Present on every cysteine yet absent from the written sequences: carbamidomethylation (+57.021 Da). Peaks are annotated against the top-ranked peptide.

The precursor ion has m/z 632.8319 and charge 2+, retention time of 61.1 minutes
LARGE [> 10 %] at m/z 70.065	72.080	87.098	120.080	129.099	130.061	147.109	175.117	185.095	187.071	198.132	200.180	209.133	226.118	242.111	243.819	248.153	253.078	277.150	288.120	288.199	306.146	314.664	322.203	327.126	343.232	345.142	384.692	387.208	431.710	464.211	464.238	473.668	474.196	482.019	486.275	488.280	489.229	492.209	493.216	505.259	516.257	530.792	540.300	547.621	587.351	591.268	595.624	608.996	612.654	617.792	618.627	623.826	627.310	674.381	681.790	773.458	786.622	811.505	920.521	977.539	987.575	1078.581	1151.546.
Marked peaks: imm(V) (72.080) | imm(F) (120.080) | y1 (175.117) | b2 (187.071) | b3 (288.120) | y2 (288.199) | TGF internal (306.146) | b4-H2O (327.126) | b4 (345.142) | a5 (464.211) | b5-H2O (474.196) | y4 (488.280) | b5 (492.209) | y10-H2O 2+ (530.792) | y5 (587.351) | b6 (591.268) | p-H2O 2+ (623.826) | y6 (674.381) | y7 (773.458) | y8 (920.521) | y9 (977.539) | y10 (1078.581)
Candidate peptides:
- DATGFVSVAELR (0.99)
Molecular formula: C55H89N15O19
Bond coverage: 9 of 11
Order not shown by the fragments: D1-A2, A9-E10

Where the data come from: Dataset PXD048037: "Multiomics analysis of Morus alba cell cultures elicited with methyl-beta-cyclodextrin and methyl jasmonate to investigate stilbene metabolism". Organism: Morus alba. Sample details: material: suspension culture cells; extract: total protein, phenol extraction, tryptic digest. The digestion used trypsin. Spectra were recorded on 6550 iFunnel Q-TOF LC/MS using CID fragmentation.